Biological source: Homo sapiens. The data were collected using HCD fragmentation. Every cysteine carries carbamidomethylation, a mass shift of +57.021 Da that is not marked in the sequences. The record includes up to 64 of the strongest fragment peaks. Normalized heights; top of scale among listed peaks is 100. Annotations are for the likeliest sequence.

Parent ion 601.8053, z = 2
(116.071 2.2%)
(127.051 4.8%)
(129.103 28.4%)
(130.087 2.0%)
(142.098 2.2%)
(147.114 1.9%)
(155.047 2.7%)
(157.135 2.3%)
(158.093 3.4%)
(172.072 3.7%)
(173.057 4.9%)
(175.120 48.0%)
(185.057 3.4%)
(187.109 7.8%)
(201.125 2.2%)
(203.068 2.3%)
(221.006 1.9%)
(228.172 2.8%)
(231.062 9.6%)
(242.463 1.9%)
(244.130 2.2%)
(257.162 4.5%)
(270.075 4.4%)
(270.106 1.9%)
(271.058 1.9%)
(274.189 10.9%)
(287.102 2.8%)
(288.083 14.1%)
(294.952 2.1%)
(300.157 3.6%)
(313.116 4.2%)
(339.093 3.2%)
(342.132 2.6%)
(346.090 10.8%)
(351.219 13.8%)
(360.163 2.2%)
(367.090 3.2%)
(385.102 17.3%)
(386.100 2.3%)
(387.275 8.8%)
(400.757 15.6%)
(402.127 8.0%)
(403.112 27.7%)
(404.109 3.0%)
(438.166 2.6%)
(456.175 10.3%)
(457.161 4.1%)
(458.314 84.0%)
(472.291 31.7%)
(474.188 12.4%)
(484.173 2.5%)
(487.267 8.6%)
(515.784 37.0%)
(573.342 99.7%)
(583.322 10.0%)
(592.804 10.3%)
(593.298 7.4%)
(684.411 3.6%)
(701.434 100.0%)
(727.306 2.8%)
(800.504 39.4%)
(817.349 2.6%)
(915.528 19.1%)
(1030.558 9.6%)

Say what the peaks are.
175.12 [y1 +R], 274.19 [y2 +V], 387.28 [y3 +I], 458.31 [y4 +A], 573.34 [y5 +D], 701.43 [y6 +K], 351.22 [y6++], 800.50 [y7 +V], 400.76 [y7++], 915.53 [y8 +D], 1030.56 [y9 +D], 515.78 [y9++], 173.06 [b2 +GN(deam)], 288.08 [b3 +D], 403.11 [b4 +D], 158.09 [y1-NH3], 257.16 [y2-NH3], 684.41 [y6-NH3], 155.05 [b2-H2O], 270.08 [b3-H2O], 271.06 [b3-NH3], 385.10 [b4-H2O], 484.17 [b5-H2O], 592.80 [precursor-H2O++], 593.30 [precursor-NH3++], 203.07 [int(N(deam)D-CO)], 228.17 [int(VK)], 231.06 [int(N(deam)D)], 244.13 [int(KD)], 300.16 [int(DAI)], 346.09 [int(N(deam)DD)]

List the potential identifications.
GN(deam)DDVKDAIVR
Assignment confidence: very strong, 99%
Lower-ranked matches: nothing close

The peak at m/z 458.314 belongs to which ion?
m/z 458.314 is identified as y4, representing the last 4 residues (AIVR), charge 1+.

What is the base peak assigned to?
m/z 701.434 is identified as y6, representing the last 6 residues (KDAIVR), charge 1+.

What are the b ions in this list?
b2, b3 and b4.

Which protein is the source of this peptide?
Armadillo repeat-containing protein 6 (ARMC6, Q6NXE6), residues 356 to 366.